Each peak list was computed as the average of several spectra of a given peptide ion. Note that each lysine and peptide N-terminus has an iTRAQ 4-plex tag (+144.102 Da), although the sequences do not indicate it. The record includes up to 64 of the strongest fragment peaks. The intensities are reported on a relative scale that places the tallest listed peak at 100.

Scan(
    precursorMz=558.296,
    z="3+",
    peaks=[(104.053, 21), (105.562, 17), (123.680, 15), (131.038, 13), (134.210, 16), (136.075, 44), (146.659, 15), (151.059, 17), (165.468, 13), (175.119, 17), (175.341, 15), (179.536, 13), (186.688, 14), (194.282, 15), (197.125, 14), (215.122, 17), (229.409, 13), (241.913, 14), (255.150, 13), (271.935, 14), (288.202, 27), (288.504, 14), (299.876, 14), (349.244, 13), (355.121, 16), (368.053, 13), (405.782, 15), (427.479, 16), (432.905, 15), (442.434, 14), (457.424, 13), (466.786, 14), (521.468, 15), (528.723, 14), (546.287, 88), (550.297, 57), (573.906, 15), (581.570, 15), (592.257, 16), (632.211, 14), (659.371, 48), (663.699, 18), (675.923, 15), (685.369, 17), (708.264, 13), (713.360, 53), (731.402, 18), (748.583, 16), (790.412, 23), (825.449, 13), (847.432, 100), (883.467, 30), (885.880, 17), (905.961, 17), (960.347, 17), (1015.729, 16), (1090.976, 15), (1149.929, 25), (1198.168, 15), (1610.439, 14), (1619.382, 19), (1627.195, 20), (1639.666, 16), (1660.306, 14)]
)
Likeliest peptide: ELYYLGMIEELR, almost certain
Monoisotopic mass: 1671.8664 Da; Matched intensity: 40%; Backbone bonds with an ion: 8 of 11; Residues whose order the peaks leave open: E1-Y3
Peak annotations: 104.053 imm(M), 136.075 imm(Y), 175.119 y1, 288.202 y2, 546.287 y4, 550.297 b3, 659.371 y5, 685.369 a4, 713.360 b4, 790.412 y6, 847.432 y7, 883.467 b6

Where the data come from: Biological source: Plasmodium falciparum. Peptides were fragmented with HCD.